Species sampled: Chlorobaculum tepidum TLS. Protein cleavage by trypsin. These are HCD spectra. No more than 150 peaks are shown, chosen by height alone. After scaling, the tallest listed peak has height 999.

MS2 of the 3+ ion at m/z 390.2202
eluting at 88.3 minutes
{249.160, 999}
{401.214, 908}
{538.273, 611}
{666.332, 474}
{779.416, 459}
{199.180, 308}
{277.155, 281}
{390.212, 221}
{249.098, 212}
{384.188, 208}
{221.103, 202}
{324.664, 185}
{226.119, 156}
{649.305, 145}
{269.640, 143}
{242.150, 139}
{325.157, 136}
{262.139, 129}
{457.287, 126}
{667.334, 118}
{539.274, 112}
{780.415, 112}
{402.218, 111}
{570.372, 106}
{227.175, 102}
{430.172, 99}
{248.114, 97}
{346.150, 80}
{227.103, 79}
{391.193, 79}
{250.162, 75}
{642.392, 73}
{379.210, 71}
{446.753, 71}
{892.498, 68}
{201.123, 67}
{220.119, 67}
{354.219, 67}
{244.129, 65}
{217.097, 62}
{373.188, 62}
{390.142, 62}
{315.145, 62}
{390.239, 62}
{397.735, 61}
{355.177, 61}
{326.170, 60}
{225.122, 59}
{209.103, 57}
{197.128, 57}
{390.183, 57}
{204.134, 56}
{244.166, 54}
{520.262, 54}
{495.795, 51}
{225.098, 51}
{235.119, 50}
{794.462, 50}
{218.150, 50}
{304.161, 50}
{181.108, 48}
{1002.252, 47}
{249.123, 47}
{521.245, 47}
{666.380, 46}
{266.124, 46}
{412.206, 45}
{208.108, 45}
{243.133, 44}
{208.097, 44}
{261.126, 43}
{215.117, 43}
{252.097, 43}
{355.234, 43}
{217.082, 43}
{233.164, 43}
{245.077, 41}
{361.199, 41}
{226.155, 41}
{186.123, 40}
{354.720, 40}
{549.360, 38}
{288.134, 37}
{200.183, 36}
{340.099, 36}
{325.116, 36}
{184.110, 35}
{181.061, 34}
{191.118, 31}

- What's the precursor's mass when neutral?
  With 1.00728 as the proton mass, (m/z − 1.00728) × 3 = 1167.639 Da.

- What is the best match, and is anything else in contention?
  LYLLQHPER
Chance of being right: 0.99
Could also be: n/a

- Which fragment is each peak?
  304.16 is y(2), 401.21 is y(3), 538.27 is y(4), 269.64 is y(4) 2+, 666.33 is y(5), 779.42 is y(6), 892.50 is y(7), 446.75 is y(7) 2+, 277.16 is b(2), 384.19 is y(3)-NH3, 520.26 is y(4)-H2O, 521.25 is y(4)-NH3, 261.13 is y(4)-NH3 2+, 649.31 is y(5)-NH3, 324.66 is y(5)-H2O 2+, 325.16 is y(5)-NH3 2+, 249.16 is a(2), 199.18 is int LL-CO, 227.10 is int PE, 227.18 is int LL, 235.12 is int HP, 242.15 is int LQ, 266.12 is int QH, 355.23 is int LLQ, 379.21 is int LQH, 390.24 is int YLL, 200.18 is int LL-CO isotope, 250.16 is a(2) isotope, 402.22 is y(3) isotope, 539.27 is y(4) isotope, 667.33 is y(5) isotope, 780.42 is y(6) isotope